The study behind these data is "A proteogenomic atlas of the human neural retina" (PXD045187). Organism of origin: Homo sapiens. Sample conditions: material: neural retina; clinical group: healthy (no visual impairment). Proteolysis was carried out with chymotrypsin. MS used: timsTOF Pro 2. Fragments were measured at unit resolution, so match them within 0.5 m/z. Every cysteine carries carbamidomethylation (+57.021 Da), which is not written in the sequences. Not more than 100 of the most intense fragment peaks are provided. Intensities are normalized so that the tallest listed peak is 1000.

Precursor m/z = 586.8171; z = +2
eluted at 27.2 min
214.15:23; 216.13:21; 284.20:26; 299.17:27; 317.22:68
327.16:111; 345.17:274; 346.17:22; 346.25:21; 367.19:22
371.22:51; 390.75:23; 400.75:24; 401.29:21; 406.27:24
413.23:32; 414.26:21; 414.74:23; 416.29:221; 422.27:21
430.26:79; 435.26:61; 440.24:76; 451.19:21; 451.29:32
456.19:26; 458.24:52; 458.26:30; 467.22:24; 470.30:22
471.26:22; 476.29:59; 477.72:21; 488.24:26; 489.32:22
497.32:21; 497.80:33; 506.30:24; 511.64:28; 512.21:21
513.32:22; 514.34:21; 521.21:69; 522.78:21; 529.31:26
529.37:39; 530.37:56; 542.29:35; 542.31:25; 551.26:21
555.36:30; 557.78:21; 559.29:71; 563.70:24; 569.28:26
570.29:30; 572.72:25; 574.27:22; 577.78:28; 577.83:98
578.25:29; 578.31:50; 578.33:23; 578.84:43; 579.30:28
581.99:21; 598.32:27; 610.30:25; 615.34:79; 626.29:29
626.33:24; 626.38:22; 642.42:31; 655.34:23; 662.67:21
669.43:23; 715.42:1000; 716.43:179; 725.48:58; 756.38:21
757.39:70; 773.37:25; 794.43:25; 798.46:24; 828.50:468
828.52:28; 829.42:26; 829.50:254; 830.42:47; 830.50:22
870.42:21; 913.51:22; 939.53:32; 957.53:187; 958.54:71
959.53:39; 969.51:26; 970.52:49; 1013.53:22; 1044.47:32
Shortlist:
* SGAELEGLVRAA	0.99
Modified residues: none; Formula: C49H85N15O18; Theoretical neutral mass: 1171.6197 Da; Explained intensity: 53%; Cleavages seen: 5 of 11; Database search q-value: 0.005; Protein match: Vesicle-fusing ATPase (NSF, P46459); Location: 437-448; Neutral mass: 1171.620 Da; Stretches of unproven order: S1-A3, E6-G7, V9-A12
Matched peaks: 216.13 [b3], 299.17 [y3-H2O], 327.16 [b4-H2O], 345.17 [b4], 416.29 [y4], 430.26 [a5], 440.24 [b5-H2O], 458.24 [b5], 529.37 [y5], 577.83 [parent-H2O++], 626.29 [b7-H2O], 715.42 [y7], 716.43 [y7 13C], 757.39 [b8], 828.50 [y8], 939.53 [y9-H2O], 957.53 [y9], 958.54 [y9 13C]